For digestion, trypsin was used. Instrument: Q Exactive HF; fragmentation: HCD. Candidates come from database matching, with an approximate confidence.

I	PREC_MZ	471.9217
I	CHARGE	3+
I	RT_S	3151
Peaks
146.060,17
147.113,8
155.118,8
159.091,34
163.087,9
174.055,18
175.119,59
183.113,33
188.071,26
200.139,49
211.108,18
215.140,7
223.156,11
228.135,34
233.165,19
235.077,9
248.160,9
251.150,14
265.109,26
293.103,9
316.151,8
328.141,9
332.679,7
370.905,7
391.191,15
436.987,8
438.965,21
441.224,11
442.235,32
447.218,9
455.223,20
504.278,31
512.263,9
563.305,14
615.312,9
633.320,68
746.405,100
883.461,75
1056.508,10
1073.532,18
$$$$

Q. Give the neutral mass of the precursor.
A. First m/z − 1.00728, then × 3: 1412.743 Da.

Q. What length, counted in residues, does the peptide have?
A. 11 residues long.

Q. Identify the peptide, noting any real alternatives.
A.
1) INLW[Trp->Kynurenin]HLEITDR (confidence 90%)

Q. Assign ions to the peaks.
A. 175.119 is y1 | 391.191 is y3 | 504.278 is y4 | 633.320 is y5 | 746.405 is y6 | 883.461 is y7 | 442.235 is y7²⁺ | 1073.532 is y8 | 228.135 is b2 | 615.312 is y5-H2O | 1056.508 is y8-NH3 | 211.108 is b2-NH3 | 200.139 is a2 | 215.140 is int IT | 223.156 is int HL-CO | 251.150 is int HL | 328.141 is int W[Trp->Kynurenin]H | 441.224 is int LW[Trp->Kynurenin]H | 159.091 is W immonium

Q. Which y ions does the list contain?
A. y1, y3, y4, y5, y6, y7 and y8.

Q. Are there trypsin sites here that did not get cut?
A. No, none.

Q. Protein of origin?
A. Serine/threonine-protein phosphatase 2A 55 kDa regulatory subunit B alpha isoform (PPP2R2A, P63151), residues 200 to 210 (other genes whose proteins hold it: 1).